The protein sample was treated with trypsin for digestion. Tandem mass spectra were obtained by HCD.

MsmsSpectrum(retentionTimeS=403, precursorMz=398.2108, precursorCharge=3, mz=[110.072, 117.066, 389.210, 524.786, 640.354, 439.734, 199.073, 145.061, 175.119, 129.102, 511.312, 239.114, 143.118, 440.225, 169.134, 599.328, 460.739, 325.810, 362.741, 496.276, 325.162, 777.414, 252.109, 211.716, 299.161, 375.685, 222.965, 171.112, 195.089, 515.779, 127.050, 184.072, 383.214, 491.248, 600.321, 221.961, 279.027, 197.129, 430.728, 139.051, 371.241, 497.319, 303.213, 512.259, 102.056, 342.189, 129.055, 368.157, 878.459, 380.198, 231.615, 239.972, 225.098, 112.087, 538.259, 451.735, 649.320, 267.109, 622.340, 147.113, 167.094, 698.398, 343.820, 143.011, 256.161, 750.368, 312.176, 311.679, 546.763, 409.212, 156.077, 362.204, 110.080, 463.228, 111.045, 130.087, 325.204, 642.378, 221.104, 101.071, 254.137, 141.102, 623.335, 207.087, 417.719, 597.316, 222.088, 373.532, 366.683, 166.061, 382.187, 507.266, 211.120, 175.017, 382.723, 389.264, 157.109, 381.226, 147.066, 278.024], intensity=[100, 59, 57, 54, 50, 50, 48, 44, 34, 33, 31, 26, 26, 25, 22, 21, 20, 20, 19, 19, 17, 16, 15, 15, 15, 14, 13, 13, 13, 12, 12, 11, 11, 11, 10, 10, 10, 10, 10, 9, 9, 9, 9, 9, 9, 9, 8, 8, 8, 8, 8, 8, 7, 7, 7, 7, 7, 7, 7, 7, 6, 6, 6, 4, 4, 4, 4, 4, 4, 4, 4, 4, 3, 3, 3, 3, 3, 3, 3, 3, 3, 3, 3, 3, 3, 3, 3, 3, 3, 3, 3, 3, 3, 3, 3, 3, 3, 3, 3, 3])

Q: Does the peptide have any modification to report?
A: The answer is no.

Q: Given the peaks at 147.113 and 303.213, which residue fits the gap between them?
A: The gap is 156.100, which matches arginine (R), residue mass 156.101.

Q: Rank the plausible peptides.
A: GSGLTHEAHRK, probability 99%

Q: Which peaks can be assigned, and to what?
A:
immonium H	110.072
a2	117.066
y6 2+	389.210
y9 2+	524.786
y5	640.354
y7 2+	439.734
b2	145.061
y1-H2O	129.102
y4	511.312
int. TH	239.114
int. GL-CO	143.118
y8 2+	496.276
y6	777.414
int. GL	171.112
y9-H2O 2+	515.779
b2-H2O	127.050
b3-H2O	184.072
y7-H2O 2+	430.728
y2	303.213
immonium E	102.056
int. THE	368.157
y7	878.459
immonium R-NH3	112.087
int. HE	267.109
y5-H2O	622.340
y1	147.113
y4 2+	256.161
y1-NH3	130.087
int. TH-H2O	221.104
int. TH-CO	211.120

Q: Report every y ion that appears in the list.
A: y1, y2, y4, y5, y6, y7, y8 and y9.